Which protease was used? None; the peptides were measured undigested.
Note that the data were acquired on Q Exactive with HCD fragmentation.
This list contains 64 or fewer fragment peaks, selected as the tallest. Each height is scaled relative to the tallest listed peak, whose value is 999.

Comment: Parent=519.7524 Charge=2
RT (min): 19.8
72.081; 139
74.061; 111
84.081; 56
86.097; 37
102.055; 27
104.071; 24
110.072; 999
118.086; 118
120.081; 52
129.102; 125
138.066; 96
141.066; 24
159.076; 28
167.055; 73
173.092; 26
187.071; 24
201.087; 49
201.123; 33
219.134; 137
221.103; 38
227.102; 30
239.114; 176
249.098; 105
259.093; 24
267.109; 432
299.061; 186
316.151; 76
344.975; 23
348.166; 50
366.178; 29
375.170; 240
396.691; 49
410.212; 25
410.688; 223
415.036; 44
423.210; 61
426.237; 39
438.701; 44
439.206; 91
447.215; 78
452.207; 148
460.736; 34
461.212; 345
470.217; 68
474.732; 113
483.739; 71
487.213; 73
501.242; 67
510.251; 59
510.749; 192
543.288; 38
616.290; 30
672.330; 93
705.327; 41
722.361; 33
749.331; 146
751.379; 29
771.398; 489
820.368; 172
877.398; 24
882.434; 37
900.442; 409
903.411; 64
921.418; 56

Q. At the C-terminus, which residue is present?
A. Valine, V.

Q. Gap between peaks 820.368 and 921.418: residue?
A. Here the gap is 101.050, a match for threonine (T) with its residue mass of 101.048.

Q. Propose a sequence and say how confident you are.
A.
#1 HERPGGDATV (secure, 99%)

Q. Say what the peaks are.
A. 72.081 is immonium V | 74.061 is immonium T | 102.055 is immonium E | 110.072 is immonium H | 118.086 is y1 | 159.076 is internal-DA-CO | 173.092 is internal-AT | 187.071 is internal-DA | 201.123 is y2-H2O | 219.134 is y2 | 239.114 is a2 | 249.098 is b2-H2O | 267.109 is b2 | 375.170 is b7^2 | 410.688 is b8^2 | 423.210 is b3 | 452.207 is b9-H2O^2 | 461.212 is b9^2 | 510.749 is precursor-H2O^2 | 616.290 is y7 | 749.331 is b7 | 820.368 is b8 | 903.411 is b9-H2O | 921.418 is b9